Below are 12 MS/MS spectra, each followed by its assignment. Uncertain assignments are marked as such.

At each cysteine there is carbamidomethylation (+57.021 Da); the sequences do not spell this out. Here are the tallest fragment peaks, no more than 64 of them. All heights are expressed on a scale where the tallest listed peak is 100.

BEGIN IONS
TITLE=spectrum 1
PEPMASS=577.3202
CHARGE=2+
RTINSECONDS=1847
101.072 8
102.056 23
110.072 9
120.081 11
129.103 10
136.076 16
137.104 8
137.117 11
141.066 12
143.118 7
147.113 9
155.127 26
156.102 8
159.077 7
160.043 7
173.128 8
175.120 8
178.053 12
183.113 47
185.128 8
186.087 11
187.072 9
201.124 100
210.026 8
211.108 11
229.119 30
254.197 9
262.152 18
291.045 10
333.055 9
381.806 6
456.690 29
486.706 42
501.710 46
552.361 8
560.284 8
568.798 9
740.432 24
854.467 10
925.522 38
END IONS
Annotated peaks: 155.127 = y1 | 254.197 = y2 | 552.361 = y5 | 925.522 = y9 | 229.119 = b2 | 137.117 = y1-H2O | 211.108 = b2-H2O | 102.056 = a1 | 201.124 = a2 | 186.087 = internal AN
Candidate: EVANSTANLVK[+8.0142] (0.99)

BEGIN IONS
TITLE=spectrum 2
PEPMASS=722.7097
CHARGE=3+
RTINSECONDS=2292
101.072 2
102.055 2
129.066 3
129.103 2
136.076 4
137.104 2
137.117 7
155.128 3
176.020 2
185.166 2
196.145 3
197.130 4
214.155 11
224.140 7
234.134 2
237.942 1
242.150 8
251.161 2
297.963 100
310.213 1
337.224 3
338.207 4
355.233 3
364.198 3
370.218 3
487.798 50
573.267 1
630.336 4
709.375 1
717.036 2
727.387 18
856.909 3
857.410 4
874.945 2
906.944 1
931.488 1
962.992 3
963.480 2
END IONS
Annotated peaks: 155.128 = y1 | 370.218 = y3 | 630.336 = y5 | 727.387 = y6 | 364.198 = y6++ | 856.909 = y15++ | 962.992 = y17++ | 242.150 = b2 | 355.233 = b3 | 137.117 = y1-H2O | 709.375 = y6-H2O | 224.140 = b2-H2O | 337.224 = b3-H2O | 338.207 = b3-NH3 | 101.072 = a1 | 214.155 = a2 | 717.036 = p-NH3+++ | 573.267 = internal PPYSQ | 102.055 = immonium E | 136.076 = immonium Y | 857.410 = y15++ iso1
Candidate: QLIVGVNK[+8.0142]M[+15.9949]DSTEPPYSQK[+8.0142] (0.90)

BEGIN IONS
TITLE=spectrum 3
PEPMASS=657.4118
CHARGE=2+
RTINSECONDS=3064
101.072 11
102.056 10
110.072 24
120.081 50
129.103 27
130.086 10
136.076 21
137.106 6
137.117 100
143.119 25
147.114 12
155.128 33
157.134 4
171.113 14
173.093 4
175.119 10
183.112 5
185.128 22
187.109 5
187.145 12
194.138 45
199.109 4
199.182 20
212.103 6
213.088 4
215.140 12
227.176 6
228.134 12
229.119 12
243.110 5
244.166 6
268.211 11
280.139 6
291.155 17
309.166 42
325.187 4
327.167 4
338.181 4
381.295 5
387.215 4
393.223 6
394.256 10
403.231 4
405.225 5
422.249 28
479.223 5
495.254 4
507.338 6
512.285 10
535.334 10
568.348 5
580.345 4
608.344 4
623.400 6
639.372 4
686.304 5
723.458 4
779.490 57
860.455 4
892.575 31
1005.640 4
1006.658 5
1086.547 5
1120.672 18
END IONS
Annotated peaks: 155.128 = y1 | 268.211 = y2 | 381.295 = y3 | 623.400 = y5 | 779.490 = y7 | 892.575 = y8 | 1005.640 = y9 | 1120.672 = y10 | 194.138 = b2 | 309.166 = b3 | 422.249 = b4 | 535.334 = b5 | 580.345 = b11++ | 137.117 = y1-H2O | 291.155 = b3-H2O | 405.225 = b4-NH3 | 394.256 = a4 | 507.338 = a5 | 101.072 = immonium Q
Candidate: GK[+8.0142]DLIGVQNLLK[+8.0142] (0.99)

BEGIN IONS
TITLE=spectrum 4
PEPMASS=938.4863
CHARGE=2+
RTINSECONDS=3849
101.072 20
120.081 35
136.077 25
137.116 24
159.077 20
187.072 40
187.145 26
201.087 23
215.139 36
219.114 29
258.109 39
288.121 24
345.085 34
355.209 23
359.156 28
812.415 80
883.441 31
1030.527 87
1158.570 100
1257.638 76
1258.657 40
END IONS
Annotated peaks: 355.209 = y3 | 812.415 = y7 | 883.441 = y8 | 1030.527 = y9 | 1158.570 = y10 | 1257.638 = y11 | 215.139 = b2 | 137.116 = y1-H2O | 187.145 = a2 | 159.077 = internal TG | 187.072 = internal GE | 201.087 = internal EA | 258.109 = internal QE | 359.156 = internal TGEA | 101.072 = immonium Q | 120.081 = immonium F
Candidate: ITGEAFVQFASQELAEK[+8.0142] (0.90)

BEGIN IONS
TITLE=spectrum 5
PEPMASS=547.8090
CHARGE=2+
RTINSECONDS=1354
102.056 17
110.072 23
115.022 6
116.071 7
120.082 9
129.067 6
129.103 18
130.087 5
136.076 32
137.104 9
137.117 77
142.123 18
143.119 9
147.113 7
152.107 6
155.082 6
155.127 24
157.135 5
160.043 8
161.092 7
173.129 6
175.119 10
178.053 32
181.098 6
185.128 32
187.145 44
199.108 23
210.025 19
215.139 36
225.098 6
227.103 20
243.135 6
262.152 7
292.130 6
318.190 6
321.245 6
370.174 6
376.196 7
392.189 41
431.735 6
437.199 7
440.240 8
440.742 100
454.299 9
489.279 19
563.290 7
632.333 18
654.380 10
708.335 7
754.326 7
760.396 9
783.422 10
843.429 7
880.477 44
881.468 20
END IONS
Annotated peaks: 155.127 = y1 | 318.190 = y2 | 454.299 = y3 | 654.380 = y5 | 783.422 = y6 | 880.477 = y7 | 440.742 = y7++ | 215.139 = b2 | 137.117 = y1-H2O | 431.735 = y7-H2O++ | 760.396 = b7-NH3 | 187.145 = a2 | 563.290 = internal PEEAK[+8.0142] | 102.056 = immonium E | 136.076 = immonium Y
Candidate: ITPEEAK[+8.0142]YK[+8.0142] (0.99)

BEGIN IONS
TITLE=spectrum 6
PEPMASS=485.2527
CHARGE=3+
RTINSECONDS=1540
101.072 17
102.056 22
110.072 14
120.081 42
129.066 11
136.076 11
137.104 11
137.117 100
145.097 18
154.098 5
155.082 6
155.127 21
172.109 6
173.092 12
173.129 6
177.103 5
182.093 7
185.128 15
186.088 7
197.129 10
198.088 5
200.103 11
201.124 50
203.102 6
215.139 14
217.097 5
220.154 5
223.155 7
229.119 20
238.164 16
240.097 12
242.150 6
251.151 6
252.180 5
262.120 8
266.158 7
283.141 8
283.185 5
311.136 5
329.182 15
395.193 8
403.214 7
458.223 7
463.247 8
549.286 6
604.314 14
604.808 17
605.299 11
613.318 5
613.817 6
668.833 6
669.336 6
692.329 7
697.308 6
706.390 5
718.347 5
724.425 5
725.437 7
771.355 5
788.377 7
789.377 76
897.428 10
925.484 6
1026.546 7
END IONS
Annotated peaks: 185.128 = y1 | 242.150 = y2 | 329.182 = y3 | 458.223 = y4 | 605.299 = y5 | 692.329 = y6 | 789.377 = y7 | 395.193 = y7++ | 925.484 = y8 | 463.247 = y8++ | 1026.546 = y9 | 549.286 = y10++ | 613.318 = y11++ | 229.119 = b2 | 604.314 = y11-H2O++ | 604.808 = y11-NH3++ | 668.833 = y12-H2O++ | 669.336 = y12-NH3++ | 201.124 = a2 | 145.097 = internal AT-CO | 155.082 = internal AT-H2O | 172.109 = internal QA-CO | 173.092 = internal AT | 200.103 = internal QA | 220.154 = internal TK[+8.0142]-H2O | 238.164 = internal TK[+8.0142] | 101.072 = immonium Q | 102.056 = immonium E | 120.081 = immonium F | 613.817 = y11++ iso1
Candidate: VEQATK[+8.0142]PSFESGR[+10.0083] (0.99)

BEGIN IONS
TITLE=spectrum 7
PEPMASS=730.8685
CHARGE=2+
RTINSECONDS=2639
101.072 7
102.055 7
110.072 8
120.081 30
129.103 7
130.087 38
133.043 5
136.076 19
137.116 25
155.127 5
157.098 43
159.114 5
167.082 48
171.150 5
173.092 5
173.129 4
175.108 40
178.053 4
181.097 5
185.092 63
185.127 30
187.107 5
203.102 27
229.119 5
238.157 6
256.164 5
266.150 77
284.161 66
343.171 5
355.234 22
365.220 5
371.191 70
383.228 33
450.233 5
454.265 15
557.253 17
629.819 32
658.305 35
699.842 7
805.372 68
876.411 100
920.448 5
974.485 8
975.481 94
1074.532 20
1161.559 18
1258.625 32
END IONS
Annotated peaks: 185.127 = y1 | 371.191 = y3 | 557.253 = y5 | 658.305 = y6 | 805.372 = y7 | 876.411 = y8 | 975.481 = y9 | 1074.532 = y10 | 1161.559 = y11 | 1258.625 = y12 | 629.819 = y12++ | 203.102 = b2 | 185.092 = b2-H2O | 175.108 = a2 | 159.114 = internal SV-CO | 173.092 = internal TA | 187.107 = internal SV | 266.150 = internal PSV-H2O | 284.161 = internal PSV | 383.228 = internal PSVV | 454.265 = internal PSVVA | 102.055 = immonium E | 120.081 = immonium F
Candidate: TTPSVVAFTADGER[+10.0083] (0.99)

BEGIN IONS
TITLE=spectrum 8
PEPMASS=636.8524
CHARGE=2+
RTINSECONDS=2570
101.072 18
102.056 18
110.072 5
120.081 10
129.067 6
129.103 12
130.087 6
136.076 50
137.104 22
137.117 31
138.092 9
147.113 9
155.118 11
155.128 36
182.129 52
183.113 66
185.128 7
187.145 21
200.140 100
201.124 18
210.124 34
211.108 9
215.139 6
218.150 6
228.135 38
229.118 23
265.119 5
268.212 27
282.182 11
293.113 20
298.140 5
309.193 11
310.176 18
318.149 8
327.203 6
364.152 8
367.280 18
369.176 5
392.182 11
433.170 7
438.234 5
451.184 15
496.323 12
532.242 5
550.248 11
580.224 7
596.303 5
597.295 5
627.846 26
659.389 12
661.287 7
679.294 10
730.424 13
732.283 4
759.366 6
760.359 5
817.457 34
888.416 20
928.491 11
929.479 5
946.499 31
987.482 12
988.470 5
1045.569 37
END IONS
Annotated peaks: 155.128 = y1 | 268.212 = y2 | 367.280 = y3 | 496.323 = y4 | 659.389 = y5 | 730.424 = y6 | 817.457 = y7 | 946.499 = y8 | 1045.569 = y9 | 228.135 = b2 | 327.203 = b3 | 137.117 = y1-H2O | 928.491 = y8-H2O | 929.479 = y8-NH3 | 210.124 = b2-H2O | 211.108 = b2-NH3 | 309.193 = b3-H2O | 310.176 = b3-NH3 | 438.234 = b4-H2O | 596.303 = b6-H2O | 597.295 = b6-NH3 | 759.366 = b7-H2O | 760.359 = b7-NH3 | 888.416 = b8-H2O | 987.482 = b9-H2O | 988.470 = b9-NH3 | 101.072 = a1 | 200.140 = a2 | 627.846 = p-H2O++ | 201.124 = internal VE-CO | 229.118 = internal VE | 265.119 = internal YE-CO | 293.113 = internal YE | 364.152 = internal AYE | 392.182 = internal YEV | 451.184 = internal ESAY | 102.056 = immonium E | 136.076 = immonium Y
Candidate: QVVESAYEVIK[+8.0142] (0.99)

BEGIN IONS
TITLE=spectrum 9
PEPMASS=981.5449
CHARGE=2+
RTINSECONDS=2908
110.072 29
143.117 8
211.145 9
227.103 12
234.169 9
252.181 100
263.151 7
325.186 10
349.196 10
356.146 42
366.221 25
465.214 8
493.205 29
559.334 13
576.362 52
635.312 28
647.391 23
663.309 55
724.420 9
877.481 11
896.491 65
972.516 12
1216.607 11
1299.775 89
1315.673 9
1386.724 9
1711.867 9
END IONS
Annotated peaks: 252.181 = y2 | 366.221 = y3 | 576.362 = y5 | 647.391 = y6 | 877.481 = y8 | 1299.775 = y12 | 896.491 = y16++ | 663.309 = b6 | 972.516 = b9 | 1315.673 = b12 | 1386.724 = b13 | 234.169 = y2-H2O | 349.196 = y3-NH3 | 559.334 = y5-NH3 | 143.117 = a2 | 635.312 = a6 | 211.145 = internal PL | 227.103 = internal PE | 325.186 = internal PLN | 356.146 = internal PEE | 493.205 = internal PEEH | 110.072 = immonium H
Candidate: VAPEEHPVLLTEAPLNPK[+8.0142] (0.90)

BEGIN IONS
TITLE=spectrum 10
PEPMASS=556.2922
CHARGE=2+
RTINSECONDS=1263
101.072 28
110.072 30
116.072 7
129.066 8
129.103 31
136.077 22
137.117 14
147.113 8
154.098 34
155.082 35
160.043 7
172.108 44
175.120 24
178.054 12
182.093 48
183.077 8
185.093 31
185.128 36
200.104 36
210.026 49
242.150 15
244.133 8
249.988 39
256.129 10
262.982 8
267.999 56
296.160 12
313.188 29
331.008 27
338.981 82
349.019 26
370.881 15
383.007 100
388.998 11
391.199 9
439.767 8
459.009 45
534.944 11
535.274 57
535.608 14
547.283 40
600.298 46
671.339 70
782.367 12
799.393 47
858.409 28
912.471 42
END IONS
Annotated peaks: 185.128 = y1 | 242.150 = b2 | 313.188 = b3 | 600.298 = b6 | 671.339 = b7 | 799.393 = b8 | 391.199 = y7-H2O++ | 296.160 = b3-NH3 | 782.367 = b8-NH3 | 101.072 = a1 | 547.283 = p-H2O++
Candidate: QLAEGTAQQR[+10.0083] (0.99)

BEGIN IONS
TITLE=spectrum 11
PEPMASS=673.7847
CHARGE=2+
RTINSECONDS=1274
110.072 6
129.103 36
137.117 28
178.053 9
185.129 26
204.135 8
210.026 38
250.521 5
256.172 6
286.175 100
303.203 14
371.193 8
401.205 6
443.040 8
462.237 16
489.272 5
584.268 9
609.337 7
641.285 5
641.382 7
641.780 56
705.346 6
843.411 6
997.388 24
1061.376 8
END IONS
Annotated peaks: 185.129 = y1 | 286.175 = y2 | 401.205 = y3 | 1061.376 = b8 | 997.388 = b8-CH4SO | 641.780 = p-CH4SO++
Candidate: DCM[+15.9949]R[+10.0083]ELDDTR[+10.0083] (0.55)

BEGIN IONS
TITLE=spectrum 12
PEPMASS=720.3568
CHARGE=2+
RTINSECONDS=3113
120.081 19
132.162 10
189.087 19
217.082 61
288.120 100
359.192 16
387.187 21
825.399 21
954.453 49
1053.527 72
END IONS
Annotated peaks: 825.399 = y7 | 954.453 = y8 | 1053.527 = y9 | 217.082 = b2 | 288.120 = b3 | 387.187 = b4 | 189.087 = a2 | 359.192 = a4 | 120.081 = immonium F
Candidate: SEAVVEYVFSGSR[+10.0083] (0.90)

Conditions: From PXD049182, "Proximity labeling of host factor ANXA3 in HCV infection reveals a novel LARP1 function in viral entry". Sample details: organism: Homo sapiens; hepatitis C virus; strain: Huh7.5; material: cell lysate streptavidin pull-down; extract: biotinylated proteins, streptavidin enrichment, in-gel trypsin digest. Enzyme: trypsin. Spectra were recorded on Q Exactive using HCD fragmentation.